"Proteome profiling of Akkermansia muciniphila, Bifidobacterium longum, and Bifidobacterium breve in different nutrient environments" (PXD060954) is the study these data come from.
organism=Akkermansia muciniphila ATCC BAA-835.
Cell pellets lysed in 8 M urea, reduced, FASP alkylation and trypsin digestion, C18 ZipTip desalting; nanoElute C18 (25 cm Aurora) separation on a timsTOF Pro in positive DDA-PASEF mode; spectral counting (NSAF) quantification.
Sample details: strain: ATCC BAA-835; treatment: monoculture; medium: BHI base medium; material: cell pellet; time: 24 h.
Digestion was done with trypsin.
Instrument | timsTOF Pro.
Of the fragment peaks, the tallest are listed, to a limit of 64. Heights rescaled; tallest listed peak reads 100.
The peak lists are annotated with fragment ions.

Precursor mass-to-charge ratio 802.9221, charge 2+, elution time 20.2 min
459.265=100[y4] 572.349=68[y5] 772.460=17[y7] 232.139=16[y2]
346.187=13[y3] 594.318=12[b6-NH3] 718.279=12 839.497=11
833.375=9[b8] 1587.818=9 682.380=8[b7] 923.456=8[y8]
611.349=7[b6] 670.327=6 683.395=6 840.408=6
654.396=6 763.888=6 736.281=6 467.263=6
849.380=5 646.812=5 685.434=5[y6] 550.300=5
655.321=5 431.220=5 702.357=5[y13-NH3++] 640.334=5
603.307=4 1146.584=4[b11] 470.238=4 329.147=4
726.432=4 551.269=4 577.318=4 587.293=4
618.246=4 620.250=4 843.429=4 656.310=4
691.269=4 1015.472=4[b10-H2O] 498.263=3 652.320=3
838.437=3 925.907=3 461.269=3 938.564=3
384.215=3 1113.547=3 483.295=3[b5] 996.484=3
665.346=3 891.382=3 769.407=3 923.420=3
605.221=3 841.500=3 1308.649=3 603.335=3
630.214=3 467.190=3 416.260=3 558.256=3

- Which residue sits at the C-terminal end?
  Arginine (R)

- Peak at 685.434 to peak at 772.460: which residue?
  Peak-to-peak difference 87.026; matches serine (S), residue mass 87.032.

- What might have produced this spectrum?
  * ALLANQAC(triox)SLILNGR, probability 90%

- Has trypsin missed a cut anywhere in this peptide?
  No missed cleavages.

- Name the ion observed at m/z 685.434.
  The ion y6 accounts for m/z 685.434: the last 6 residues (LILNGR), charge 1+.

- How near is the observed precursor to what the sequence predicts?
  Computed m/z 802.9249, giving -3.5 ppm error.

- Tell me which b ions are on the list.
  b5, b6, b7, b8 and b11.